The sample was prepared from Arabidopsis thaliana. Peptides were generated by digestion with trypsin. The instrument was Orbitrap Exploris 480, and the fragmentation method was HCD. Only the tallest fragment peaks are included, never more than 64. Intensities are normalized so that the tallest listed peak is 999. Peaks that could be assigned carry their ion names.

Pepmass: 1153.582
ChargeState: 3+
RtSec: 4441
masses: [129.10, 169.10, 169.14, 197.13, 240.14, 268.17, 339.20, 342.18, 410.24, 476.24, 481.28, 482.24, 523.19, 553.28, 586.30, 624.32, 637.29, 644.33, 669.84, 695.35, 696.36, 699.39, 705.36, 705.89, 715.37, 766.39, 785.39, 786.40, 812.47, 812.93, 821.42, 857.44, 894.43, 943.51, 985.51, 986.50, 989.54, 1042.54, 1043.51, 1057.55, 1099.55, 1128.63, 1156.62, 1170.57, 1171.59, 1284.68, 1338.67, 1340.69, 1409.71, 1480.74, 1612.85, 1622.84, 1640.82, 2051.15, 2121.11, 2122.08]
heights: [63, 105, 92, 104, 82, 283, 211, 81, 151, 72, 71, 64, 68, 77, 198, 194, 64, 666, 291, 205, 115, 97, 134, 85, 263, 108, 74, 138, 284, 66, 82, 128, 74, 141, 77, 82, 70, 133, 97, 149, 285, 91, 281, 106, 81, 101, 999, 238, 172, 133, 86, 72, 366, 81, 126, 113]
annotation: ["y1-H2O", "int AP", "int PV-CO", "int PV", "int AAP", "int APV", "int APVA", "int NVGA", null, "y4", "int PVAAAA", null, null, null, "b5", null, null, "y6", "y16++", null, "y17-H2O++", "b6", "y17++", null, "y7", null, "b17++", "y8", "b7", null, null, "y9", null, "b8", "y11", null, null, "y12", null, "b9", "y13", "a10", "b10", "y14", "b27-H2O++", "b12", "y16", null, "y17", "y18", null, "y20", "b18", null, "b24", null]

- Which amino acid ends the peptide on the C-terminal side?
  Lysine (K)

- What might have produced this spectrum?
  1. RNVTDLIMNVGAGGGGGAPVAAAAPAAGGGAAAAPAAEEK (very strong, 99%)

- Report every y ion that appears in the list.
  y4, y6, y7, y8, y9, y11, y12, y13, y14, y16, y17, y18 and y20.